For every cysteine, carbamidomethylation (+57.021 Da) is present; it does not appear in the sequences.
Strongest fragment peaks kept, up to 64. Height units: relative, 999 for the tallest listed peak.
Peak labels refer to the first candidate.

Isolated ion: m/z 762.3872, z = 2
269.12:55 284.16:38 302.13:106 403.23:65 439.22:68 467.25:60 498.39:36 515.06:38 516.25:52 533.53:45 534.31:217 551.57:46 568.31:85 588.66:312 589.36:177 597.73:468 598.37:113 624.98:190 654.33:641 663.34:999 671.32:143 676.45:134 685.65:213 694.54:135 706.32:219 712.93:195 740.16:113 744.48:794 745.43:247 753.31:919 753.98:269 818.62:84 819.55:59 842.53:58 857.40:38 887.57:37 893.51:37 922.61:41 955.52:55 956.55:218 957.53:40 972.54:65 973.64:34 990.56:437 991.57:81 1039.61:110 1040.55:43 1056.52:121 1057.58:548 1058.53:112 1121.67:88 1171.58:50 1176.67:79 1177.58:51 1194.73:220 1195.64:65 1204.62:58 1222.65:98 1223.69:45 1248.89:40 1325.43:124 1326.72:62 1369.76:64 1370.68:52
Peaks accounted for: {"y11 2+": 663.34, "precursor-H2O 2+": 753.31, "y11-H2O 2+ or a6": 654.33, "y9": 1057.58, "y10 2+": 597.73, "b9": 990.56, "y10": 1194.73, "y6": 706.32, "y8": 956.55, "y4": 534.31, "b12 2+": 685.65, "y12 2+": 712.93, "y9 iso1": 1058.53, "y9-H2O": 1039.61, "y2 or a3": 302.13, "b11": 1222.65, "b10": 1121.67, "b5": 568.31, "b7": 818.62, "b9 iso1": 991.57, "y10-H2O": 1176.67, "a4": 439.22, "y3": 403.23, "b9-H2O": 972.54, "y10 iso1": 1195.64, "b12": 1369.76, "b4": 467.25, "y7": 842.53, "b11-H2O": 1204.62, "b12 iso1": 1370.68, "y4-H2O": 516.25, "b11 iso1": 1223.69, "y8 iso1": 957.53, "y2-H2O": 284.16, "b8-H2O": 857.40}
Leading candidate: VVMHTNK[Label:13C(6)15N(2)]GDMTFK[Label:13C(6)15N(2)], confident
Mods: a heavy SILAC label on K7 and a heavy SILAC label on K13
Formula: C53[13C]12H106N14[15N]4O19S2
Calculated mass: 1522.7607 Da
Intensity explained: 66%
Cleavages seen: 11 of 12
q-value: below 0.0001
Species: Staphylococcus aureus

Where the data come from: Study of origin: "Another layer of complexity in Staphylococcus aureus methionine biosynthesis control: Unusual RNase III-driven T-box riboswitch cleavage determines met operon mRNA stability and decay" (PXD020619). organism=Staphylococcus aureus subsp. aureus str. Newman. Recorded for this sample: strain: Newman; material: cells; medium: chemically defined medium without methionine; treatment: methionine addition after methionine deprivation; dose: 10 mM methionine. Digest: trypsin. Low-resolution MS/MS; allow 0.5 m/z on fragment masses.